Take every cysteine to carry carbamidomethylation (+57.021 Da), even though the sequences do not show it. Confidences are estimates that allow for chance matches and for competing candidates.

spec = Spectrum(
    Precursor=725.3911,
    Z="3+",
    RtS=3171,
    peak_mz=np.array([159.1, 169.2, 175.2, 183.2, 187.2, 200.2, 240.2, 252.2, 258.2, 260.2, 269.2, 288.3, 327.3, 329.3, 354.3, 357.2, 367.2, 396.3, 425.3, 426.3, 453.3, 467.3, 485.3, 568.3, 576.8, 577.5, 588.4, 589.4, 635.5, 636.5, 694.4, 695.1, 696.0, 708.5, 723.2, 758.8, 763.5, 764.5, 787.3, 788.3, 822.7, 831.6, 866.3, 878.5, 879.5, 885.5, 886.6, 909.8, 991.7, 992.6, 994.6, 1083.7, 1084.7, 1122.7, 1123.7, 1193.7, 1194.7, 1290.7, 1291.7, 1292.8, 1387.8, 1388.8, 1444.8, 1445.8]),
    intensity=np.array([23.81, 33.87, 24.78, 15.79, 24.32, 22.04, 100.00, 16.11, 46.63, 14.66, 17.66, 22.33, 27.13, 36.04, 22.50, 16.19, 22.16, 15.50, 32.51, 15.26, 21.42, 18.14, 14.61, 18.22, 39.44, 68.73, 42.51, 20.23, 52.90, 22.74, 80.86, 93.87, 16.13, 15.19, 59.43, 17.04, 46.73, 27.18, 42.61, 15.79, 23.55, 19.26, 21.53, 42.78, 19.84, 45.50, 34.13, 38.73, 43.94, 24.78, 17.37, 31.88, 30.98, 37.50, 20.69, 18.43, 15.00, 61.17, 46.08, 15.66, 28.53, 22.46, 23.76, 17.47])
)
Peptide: VSAVSSAGAGPPAMLDQPIHIR [0.90]
Calculated mass: 2173.1314 Da
Share of listed intensity explained: 62%
Backbone bonds with an ion: 18 of 21
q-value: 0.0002
Measured neutral mass: 2173.151 Da
Order taken from the database: V1-S2, A7-G8, P18-I19
Peak assignments:
  159.1 a2
  169.2 b2-H2O
  175.2 y1
  187.2 b2
  240.2 b3-H2O
  258.2 b3
  288.3 y2
  329.3 a4
  357.2 b4
  425.3 y3
  635.5 y5
  636.5 y5 isotope
  694.4 y12++
  723.2 y13++
  758.8 y14++
  763.5 y6
  764.5 y6 isotope
  787.3 y15++ or b10
  822.7 y16++
  866.3 y17++
  878.5 y7
  879.5 y7 isotope
  909.8 y18++
  991.7 y8
  992.6 y8 isotope
  994.6 y20++
  1122.7 y9
  1123.7 y9 isotope
  1193.7 y10
  1194.7 y10 isotope
  1290.7 y11
  1291.7 y11 isotope
  1387.8 y12
  1388.8 y12 isotope
  1444.8 y13
  1445.8 y13 isotope

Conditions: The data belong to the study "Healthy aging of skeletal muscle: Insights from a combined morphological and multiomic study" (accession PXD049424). The sample was prepared from Homo sapiens. Sample details: material: skeletal muscle biopsy; clinical group: healthy (no neuromuscular disorder); extract: whole tissue protein lysate, tryptic digest. Digestion was done with trypsin. These are HCD spectra acquired on Orbitrap Fusion Lumos. The fragment scans are low resolution (about ±0.5 m/z).